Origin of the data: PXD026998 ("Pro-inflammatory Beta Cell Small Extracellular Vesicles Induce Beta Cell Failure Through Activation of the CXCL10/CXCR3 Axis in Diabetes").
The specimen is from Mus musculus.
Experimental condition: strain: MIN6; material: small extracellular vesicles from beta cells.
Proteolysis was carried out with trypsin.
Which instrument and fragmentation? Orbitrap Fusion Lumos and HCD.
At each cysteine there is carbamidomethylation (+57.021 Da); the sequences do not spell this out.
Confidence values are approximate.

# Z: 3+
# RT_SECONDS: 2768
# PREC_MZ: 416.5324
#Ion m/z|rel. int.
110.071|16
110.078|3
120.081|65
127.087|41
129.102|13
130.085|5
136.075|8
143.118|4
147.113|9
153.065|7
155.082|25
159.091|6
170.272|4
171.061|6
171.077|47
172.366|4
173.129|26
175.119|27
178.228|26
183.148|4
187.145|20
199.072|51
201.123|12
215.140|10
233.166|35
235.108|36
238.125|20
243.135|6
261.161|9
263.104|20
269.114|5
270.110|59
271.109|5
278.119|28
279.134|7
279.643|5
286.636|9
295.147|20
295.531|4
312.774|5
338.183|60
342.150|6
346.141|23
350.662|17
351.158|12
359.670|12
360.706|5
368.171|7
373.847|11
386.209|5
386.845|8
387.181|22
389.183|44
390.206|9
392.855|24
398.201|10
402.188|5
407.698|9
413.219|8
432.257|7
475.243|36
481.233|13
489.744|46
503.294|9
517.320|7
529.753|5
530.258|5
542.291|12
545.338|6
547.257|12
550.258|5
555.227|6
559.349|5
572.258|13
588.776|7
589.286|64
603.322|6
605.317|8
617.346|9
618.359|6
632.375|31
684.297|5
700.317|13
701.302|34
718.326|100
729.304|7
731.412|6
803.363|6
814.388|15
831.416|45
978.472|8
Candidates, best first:
1. (+26)-AGDFLENHYR | 80%
Measured neutral mass: 1246.575 Da
Fragment ions: 110.071 immonium H, 120.081 immonium F, 127.087 a2, 136.075 immonium Y, 155.082 b2, 175.119 y1, 215.140 int(LE-CO), 233.166 int(FL-CO), 235.108 int(DF-CO), 238.125 y3++, 243.135 int(LE), 261.161 int(FL), 263.104 int(DF), 270.110 b3, 286.636 y4-NH3++, 295.147 y4++, 338.183 y2, 350.662 y5-H2O++, 351.158 y5-NH3++, 359.670 y5++, 390.206 int(FLE), 407.698 y6-NH3++, 475.243 y3, 481.233 y7-NH3++, 489.744 y7++, 530.258 b5, 547.257 y8++, 572.258 y4-NH3, 589.286 y4, 700.317 y5-H2O, 701.302 y5-NH3, 718.326 y5, 814.388 y6-NH3, 831.416 y6